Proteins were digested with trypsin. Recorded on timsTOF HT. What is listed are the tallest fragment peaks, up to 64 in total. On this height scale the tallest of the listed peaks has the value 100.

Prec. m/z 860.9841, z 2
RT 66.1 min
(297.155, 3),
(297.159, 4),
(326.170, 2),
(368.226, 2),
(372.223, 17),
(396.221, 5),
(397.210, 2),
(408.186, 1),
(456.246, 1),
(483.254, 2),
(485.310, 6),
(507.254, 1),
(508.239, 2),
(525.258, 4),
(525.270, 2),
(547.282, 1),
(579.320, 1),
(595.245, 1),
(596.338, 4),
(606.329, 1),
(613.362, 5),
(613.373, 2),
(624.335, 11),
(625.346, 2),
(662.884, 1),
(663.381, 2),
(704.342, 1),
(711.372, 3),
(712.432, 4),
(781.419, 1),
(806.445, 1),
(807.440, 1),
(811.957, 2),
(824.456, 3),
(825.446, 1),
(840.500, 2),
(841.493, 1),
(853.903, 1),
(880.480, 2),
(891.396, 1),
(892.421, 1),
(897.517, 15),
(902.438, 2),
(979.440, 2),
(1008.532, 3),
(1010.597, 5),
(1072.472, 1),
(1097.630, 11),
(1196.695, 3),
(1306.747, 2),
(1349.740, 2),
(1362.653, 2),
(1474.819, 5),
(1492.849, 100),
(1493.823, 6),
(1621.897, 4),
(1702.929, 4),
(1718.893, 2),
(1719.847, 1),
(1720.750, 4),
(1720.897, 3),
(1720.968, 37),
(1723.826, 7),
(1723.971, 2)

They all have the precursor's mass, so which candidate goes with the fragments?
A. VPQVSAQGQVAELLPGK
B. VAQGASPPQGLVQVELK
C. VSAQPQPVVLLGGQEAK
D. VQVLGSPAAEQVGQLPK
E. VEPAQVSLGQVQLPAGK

VEPAQVSLGQVQLPAGK, listed as E.

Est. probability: 99%
Fragment ions: y15 (1492.849); p (1720.968); y4 (372.223); y9 (897.517); b6 (624.335); y11 (1097.630); y5 (485.310); y6 (613.362); y15-H2O (1474.819); y10 (1010.597); internal PAQV (396.221); y6-NH3 (596.338); y16 (1621.897); y7 (712.432); b8 (824.456); y12 (1196.695); b7 (711.372); internal PAQ (297.155); b13 (1349.740); b4 (397.210); internal PAQVS (483.254); b5 (525.270); b3 (326.170); y13-H2O (1306.747); y9-NH3 (880.480); y13 2+ 13C (663.381); y8 (840.500); b5-NH3 (508.239); y13 2+ (662.884); b8-NH3 (807.440); b5-H2O (507.254); b8-H2O (806.445); b6-H2O (606.329)